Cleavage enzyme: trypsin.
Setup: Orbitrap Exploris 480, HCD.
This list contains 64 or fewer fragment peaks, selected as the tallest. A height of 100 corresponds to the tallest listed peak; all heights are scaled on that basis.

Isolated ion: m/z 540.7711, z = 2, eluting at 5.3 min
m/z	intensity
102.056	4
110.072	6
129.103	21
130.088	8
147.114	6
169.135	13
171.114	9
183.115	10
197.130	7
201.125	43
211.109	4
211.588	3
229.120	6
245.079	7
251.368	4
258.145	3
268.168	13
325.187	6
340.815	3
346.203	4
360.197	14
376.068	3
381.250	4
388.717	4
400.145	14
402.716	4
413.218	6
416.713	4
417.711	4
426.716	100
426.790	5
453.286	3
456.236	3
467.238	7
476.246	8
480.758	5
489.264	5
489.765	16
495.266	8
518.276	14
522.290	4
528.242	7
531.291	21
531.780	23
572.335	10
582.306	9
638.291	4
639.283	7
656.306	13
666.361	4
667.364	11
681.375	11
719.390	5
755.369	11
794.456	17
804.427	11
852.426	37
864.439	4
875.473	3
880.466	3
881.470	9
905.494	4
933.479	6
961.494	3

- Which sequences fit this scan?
  1. EVPVQKHED [secure]

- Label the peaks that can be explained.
  y7^2+: 426.716
a2: 201.125
y7: 852.426
y3: 400.145
internal VP-CO: 169.135
y5: 656.306
y6: 755.369
y8^2+: 476.246
y5-NH3: 639.283
internal VP: 197.130
y4: 528.242
y8-H2O^2+: 467.238
y2-H2O: 245.079
y8-H2O: 933.479
internal PVQ: 325.187
immonium H: 110.072
b2: 229.120
internal PVQKHE: 719.390
y7-H2O^2+: 417.711
b2-H2O: 211.109
a1: 102.056
y5-H2O: 638.291
internal PVQK: 453.286

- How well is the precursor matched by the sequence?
  With a calculated m/z of 540.7696, the error comes to +2.7 ppm.

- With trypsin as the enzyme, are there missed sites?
  The peptide has 1, after K6.